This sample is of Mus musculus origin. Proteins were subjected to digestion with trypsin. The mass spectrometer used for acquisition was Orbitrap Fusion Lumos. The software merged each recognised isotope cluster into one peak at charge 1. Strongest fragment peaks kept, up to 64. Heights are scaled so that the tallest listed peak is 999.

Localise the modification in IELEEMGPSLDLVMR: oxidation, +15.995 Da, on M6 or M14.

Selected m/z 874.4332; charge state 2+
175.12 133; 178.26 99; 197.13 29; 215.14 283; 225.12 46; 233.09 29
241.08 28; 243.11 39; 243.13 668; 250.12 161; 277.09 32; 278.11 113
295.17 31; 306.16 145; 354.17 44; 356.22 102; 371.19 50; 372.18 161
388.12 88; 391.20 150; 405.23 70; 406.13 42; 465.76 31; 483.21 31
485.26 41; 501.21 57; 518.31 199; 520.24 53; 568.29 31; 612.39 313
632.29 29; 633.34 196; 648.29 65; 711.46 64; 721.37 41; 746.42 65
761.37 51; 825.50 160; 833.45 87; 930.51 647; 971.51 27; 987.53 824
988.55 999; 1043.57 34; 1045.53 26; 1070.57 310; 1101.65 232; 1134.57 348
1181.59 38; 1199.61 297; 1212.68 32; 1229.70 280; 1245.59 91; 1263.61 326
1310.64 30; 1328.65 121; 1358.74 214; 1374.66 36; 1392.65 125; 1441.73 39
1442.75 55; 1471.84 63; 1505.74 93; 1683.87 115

The assignment to M6 agrees with y4 at 518.31, y8 at 930.51 and y9 at 987.53, while the assignment to M14 does not. Site assignment: M6 (IELEEM(ox)GPSLDLVMR).

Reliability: very strong
Ion assignments: 175.12 [y1]; 215.14 [a2]; 225.12 [b2-H2O]; 243.13 [b2]; 277.09 [EM(ox) internal]; 306.16 [y2]; 354.17 [ELE-H2O internal]; 356.22 [b3]; 372.18 [ELE internal]; 388.12 [EEM(ox)-H2O internal]; 405.23 [y3]; 406.13 [EEM(ox) internal]; 465.76 [y8^2+]; 485.26 [b4]; 518.31 [y4]; 633.34 [y5]; 746.42 [y6]; 833.45 [y7]; 930.51 [y8]; 987.53 [y9]; 1070.57 [y10-CH4SO]; 1134.57 [y10]; 1199.61 [y11-CH4SO]; 1245.59 [y11-H2O]; 1263.61 [y11]; 1328.65 [y12-CH4SO]; 1392.65 [y12]; 1441.73 [y13-CH4SO]; 1442.75 [y13-CH4SO iso1]; 1505.74 [y13]